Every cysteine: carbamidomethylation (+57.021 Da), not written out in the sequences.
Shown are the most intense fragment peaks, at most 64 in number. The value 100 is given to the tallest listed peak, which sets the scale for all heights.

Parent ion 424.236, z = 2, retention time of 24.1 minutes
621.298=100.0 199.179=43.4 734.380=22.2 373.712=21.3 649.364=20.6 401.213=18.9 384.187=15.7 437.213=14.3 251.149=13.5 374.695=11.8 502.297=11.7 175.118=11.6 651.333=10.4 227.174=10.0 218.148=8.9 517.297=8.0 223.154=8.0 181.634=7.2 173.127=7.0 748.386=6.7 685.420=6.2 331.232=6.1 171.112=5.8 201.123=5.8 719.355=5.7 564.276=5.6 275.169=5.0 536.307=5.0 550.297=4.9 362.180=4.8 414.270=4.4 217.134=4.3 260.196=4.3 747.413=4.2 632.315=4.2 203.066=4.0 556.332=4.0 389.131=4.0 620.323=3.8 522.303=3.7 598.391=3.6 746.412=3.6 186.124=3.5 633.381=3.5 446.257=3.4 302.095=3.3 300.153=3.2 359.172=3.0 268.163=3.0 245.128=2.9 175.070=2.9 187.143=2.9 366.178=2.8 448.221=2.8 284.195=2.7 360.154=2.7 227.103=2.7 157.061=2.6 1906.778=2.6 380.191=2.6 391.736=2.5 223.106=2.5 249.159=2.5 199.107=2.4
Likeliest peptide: LLGYPER
Confidence: 0.98
Calculated monoisotopic mass: 846.4600 Da
Intensity explained: 44%
Protein's organism: Saccharomyces cerevisiae
Precursor neutral mass: 846.457 Da
Order taken from the database: P5-E6
Explained peaks: y1 (175.12); y3 (401.21); y4 (564.28); y5 (621.30); y6 (734.38); b2 (227.17); b3 (284.20); y3-NH3 (384.19); a2 (199.18); int(LG) (171.11); int(PE) (227.10)
Probable second peptide in the scan: TPFNIGAK (2+, m/z 424.24): b2 (199.11); y2 (218.15); y3 (275.17); y5 (502.30); y6 (649.36); y7 (746.41)

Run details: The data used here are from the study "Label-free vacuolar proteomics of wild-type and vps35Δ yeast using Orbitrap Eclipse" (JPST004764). The sample was taken from Saccharomyces cerevisiae. enzyme=trypsin. Which instrument and fragmentation? Orbitrap Eclipse and HCD.